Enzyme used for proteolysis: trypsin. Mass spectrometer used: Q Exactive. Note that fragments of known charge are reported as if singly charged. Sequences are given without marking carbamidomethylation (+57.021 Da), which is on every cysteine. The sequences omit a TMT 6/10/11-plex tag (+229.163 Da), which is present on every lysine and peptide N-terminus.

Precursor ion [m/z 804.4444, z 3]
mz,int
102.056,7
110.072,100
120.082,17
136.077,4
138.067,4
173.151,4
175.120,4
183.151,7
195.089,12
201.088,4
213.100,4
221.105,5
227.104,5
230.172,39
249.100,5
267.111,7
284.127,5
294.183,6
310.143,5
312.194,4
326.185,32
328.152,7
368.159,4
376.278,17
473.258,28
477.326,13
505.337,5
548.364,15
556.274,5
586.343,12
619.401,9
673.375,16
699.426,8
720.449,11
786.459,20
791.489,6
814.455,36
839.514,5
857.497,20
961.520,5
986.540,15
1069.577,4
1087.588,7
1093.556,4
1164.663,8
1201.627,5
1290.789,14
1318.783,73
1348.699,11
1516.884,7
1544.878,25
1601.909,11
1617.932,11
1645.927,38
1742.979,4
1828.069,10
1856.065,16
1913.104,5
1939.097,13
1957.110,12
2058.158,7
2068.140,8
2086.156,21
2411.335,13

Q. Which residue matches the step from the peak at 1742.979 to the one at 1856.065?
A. A difference of 113.086 is observed; it matches leucine or isoleucine (L/I), residue mass 113.084.

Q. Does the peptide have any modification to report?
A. The answer is no.

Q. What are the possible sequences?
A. GADLLDFKPETPITEHGL
ID confidence: almost certain

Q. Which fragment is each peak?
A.
* 110.072 = immonium H
* 1318.783 = b(8)+
* 230.172 = whole tag
* 1645.927 = b(11)+
* 814.455 = b(6)+
* 326.185 = y(3)+
* 473.258 = b(3)+
* 1544.878 = b(10)+
* 2086.156 = b(15)+
* 786.459 = a(6)+
* 120.082 = immonium F
* 1856.065 = b(13)+
* 1290.789 = a(8)+
* 2411.335 = p+
* 1939.097 = y(15)+
* 586.343 = b(4)+
* 195.089 = int(HG)
* 1957.110 = b(14)+
* 1617.932 = a(11)+
* 1828.069 = a(13)+
* 699.426 = b(5)+
* 2068.140 = b(15)-H2O+
* 2058.158 = a(15)+
* 1516.884 = a(10)+
* 328.152 = int(PET)
* 102.056 = immonium E
* 267.111 = int(EH)
* 294.183 = int(TPI-H2O)
* 249.100 = int(EH-H2O)
* 227.104 = int(PE)
* 505.337 = int(FK)
* 961.520 = b(7)+
* 310.143 = int(PET-H2O)
* 556.274 = y(5)+
* 1742.979 = b(12)+
* 368.159 = int(TEH)
* 1093.556 = y(10)+
* 312.194 = int(TPI)

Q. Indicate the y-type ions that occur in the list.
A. y3, y5, y10 and y15.

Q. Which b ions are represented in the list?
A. b3, b4, b5, b6, b7, b8, b10, b11, b12, b13, b14 and b15.

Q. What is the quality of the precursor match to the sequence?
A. We calculate m/z 804.4456, so the error is -1.5 ppm.